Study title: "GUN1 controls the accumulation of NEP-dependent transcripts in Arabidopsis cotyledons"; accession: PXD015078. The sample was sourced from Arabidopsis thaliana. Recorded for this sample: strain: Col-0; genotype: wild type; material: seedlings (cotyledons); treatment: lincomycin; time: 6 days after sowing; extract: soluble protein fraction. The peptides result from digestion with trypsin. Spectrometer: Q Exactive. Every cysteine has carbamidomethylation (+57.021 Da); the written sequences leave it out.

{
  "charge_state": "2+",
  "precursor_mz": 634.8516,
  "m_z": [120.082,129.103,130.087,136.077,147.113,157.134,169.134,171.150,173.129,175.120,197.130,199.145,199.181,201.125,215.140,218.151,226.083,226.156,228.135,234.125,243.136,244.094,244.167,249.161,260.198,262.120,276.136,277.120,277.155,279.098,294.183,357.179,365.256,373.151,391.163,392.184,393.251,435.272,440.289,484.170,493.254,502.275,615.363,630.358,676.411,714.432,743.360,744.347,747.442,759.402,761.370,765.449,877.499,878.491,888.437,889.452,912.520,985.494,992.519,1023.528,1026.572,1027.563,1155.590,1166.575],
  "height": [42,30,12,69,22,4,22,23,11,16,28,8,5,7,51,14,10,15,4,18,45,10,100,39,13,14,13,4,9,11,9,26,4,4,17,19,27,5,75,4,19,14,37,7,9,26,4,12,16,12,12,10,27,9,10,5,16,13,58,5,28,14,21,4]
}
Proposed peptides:
#1 IENFEPVPVPK (high)
Molecular formula: C60H93N13O17
Matched intensity: 45%
Cleavages seen: 7 of 10
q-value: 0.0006
Stretches of unproven order: E5-V7, P8-V9
Annotated peaks: 120.082 F immonium | 129.103 y1-H2O | 130.087 y1-NH3 | 147.113 y1 | 215.140 a2 | 226.156 y2-H2O | 243.136 b2 | 244.167 y2 | 294.183 int(PVP) | 357.179 b3 | 373.151 int(ENF-H2O) | 391.163 int(ENF) | 393.251 int(PVPV) | 440.289 y4 | 747.442 y7-H2O | 765.449 y7 | 912.520 y8 | 1026.572 y9 | 1155.590 y10